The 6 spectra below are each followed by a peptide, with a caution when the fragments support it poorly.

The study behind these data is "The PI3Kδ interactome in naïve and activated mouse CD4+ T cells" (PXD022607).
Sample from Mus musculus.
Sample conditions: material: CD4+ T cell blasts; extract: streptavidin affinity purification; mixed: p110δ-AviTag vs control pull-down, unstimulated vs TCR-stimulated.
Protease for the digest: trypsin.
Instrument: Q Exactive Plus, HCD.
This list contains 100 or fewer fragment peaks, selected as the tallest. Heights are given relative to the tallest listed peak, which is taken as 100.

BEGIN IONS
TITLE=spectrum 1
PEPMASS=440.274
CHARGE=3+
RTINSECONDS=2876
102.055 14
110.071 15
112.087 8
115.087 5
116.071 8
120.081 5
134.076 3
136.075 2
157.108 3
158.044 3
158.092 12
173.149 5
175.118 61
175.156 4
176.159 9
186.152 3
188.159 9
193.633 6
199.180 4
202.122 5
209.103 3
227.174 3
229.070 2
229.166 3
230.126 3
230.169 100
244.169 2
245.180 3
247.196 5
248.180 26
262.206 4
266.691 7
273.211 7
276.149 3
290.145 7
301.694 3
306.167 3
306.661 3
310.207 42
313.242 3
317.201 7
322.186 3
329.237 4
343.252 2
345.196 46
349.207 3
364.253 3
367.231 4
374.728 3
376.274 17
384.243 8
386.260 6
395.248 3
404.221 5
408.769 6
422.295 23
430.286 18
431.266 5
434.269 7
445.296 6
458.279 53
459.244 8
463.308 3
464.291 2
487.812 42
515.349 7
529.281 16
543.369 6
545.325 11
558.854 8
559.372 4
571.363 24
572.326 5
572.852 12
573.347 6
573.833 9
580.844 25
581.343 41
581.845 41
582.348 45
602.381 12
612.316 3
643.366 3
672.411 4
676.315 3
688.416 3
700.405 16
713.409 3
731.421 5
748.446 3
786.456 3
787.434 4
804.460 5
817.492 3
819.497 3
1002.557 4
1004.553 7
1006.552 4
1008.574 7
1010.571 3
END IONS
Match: [+229.1629]-IDLK[+229.1629]TDR
Match confidence: toss-up, 45%
Next best: none found
Marked peaks:
175.118,y1
290.145,y2
748.446,y4
374.728,y4^2
431.266,y5^2
343.252,b1
458.279,b2
571.363,b3
572.852,b6^2
157.108,y1-H2O
158.092,y1-NH3
731.421,y4-NH3
430.286,a2
543.369,a3
434.269,precursor-H2O^3
112.087,imm. R-NH3
230.169,whole tag

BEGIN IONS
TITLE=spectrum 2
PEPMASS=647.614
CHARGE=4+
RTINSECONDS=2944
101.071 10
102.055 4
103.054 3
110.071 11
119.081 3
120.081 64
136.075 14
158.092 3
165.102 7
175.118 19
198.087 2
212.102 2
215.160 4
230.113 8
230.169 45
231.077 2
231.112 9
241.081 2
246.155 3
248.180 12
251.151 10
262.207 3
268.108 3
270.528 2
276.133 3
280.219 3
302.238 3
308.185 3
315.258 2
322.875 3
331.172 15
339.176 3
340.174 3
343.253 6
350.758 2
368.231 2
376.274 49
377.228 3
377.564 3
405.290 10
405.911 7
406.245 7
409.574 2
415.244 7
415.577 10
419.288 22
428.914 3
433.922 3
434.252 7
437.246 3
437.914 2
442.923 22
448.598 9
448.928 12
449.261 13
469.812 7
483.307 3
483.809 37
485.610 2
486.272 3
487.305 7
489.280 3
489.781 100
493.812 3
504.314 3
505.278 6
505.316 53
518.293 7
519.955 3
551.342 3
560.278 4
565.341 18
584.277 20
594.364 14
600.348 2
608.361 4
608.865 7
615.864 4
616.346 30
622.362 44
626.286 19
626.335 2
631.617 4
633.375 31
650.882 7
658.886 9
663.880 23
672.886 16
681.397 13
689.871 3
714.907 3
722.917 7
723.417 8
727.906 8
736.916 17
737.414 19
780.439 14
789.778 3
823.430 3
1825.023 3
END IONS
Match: unassigned

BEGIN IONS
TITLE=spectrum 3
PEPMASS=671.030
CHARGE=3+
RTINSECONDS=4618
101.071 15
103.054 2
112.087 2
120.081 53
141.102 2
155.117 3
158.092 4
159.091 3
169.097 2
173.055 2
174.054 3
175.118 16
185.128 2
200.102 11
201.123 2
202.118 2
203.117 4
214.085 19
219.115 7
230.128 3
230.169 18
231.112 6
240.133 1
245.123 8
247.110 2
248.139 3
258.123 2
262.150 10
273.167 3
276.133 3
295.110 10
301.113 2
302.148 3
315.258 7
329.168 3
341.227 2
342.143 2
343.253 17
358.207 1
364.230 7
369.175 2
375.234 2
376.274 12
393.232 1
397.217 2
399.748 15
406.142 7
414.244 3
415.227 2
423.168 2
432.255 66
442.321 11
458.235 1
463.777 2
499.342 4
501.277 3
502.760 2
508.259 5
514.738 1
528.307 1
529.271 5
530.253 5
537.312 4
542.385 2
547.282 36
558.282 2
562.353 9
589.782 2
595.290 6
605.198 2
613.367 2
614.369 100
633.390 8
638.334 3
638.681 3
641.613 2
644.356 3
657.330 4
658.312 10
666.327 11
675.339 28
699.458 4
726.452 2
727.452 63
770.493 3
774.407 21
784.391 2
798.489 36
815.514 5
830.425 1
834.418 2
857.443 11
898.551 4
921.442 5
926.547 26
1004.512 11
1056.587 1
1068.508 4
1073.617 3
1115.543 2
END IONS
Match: unassigned

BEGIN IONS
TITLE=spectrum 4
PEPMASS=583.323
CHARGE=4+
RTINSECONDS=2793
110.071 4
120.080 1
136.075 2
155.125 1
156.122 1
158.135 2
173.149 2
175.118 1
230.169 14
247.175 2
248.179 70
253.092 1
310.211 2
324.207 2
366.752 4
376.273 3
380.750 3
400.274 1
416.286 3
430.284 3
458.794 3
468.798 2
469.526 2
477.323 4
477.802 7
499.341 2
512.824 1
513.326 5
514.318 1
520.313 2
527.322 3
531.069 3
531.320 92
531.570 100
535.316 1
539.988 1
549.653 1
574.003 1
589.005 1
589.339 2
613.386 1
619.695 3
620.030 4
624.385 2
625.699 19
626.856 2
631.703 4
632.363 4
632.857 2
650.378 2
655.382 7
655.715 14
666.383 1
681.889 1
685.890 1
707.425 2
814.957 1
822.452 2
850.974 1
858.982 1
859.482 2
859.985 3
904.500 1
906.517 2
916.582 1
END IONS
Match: none found

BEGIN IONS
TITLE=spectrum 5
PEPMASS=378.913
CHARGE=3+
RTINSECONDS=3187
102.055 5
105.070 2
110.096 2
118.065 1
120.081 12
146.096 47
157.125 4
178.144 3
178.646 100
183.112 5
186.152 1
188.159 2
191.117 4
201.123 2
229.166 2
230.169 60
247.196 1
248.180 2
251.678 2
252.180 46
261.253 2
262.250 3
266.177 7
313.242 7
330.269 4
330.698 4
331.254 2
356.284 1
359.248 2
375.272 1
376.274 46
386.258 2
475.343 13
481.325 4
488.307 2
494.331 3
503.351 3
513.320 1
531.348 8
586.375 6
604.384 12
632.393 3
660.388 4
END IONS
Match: unidentified

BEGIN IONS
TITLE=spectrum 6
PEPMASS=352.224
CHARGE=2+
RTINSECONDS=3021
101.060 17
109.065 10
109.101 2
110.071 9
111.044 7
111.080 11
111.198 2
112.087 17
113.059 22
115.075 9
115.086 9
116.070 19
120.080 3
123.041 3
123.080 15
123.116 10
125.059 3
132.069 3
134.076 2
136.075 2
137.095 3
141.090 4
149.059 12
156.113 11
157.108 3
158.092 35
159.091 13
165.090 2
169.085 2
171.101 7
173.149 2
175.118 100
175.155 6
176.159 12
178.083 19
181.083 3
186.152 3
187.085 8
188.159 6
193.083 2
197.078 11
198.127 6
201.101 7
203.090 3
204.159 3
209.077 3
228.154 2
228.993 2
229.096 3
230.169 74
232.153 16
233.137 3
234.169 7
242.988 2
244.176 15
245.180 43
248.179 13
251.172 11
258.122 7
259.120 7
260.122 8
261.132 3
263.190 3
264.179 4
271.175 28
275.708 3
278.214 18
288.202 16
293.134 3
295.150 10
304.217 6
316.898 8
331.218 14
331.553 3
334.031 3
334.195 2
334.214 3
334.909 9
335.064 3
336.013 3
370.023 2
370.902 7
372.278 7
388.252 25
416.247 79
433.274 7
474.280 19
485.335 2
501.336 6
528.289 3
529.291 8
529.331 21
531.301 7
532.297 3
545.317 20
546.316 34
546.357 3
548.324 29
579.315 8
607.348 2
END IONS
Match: none found